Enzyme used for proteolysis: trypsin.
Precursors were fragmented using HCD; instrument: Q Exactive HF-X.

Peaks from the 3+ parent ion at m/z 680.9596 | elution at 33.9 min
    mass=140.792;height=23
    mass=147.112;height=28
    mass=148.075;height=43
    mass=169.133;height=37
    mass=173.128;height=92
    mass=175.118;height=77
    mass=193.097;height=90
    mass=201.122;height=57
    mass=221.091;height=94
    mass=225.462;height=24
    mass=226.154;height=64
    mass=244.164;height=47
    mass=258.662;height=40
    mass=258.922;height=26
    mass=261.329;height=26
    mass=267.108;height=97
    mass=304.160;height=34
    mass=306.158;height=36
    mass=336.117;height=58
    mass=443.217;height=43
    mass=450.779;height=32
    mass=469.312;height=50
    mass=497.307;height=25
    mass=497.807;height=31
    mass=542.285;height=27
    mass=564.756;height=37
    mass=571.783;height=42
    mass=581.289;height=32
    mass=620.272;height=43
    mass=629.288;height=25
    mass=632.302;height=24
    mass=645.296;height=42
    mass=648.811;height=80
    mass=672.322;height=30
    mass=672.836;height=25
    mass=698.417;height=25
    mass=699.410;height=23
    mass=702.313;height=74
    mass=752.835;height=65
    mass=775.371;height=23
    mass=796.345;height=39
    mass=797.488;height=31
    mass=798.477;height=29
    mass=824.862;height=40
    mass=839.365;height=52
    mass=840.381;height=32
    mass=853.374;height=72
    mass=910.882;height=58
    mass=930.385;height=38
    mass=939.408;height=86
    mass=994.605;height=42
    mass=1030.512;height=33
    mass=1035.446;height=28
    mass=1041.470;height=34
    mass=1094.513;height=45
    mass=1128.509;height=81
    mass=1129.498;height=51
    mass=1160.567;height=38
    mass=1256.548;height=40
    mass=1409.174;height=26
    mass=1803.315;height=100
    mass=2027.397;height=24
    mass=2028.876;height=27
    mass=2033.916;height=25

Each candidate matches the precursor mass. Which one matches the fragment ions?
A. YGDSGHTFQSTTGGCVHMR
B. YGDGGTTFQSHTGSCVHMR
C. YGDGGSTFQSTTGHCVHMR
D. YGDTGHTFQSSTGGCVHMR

Candidate C. Totals of matched b and y ions: 11 for A, 12 for B, 19 for C and 11 for D.

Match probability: 0.99
Fragment ions: 175.118: y1 | 193.097: a2 | 221.091: b2 | 306.158: y2 | 336.117: b3 | 443.217: y3 | 542.285: y4 | 564.756: y10++ | 620.272: y11-NH3++ | 645.296: y5 | 702.313: y12++ | 752.835: y13++ | 796.345: y14++ | 824.862: y15++ | 839.365: y7 | 853.374: y16++ | 910.882: y17++ | 930.385: y18-H2O++ | 939.408: y18++ | 1041.470: y9 | 1128.509: y10 | 1256.548: y11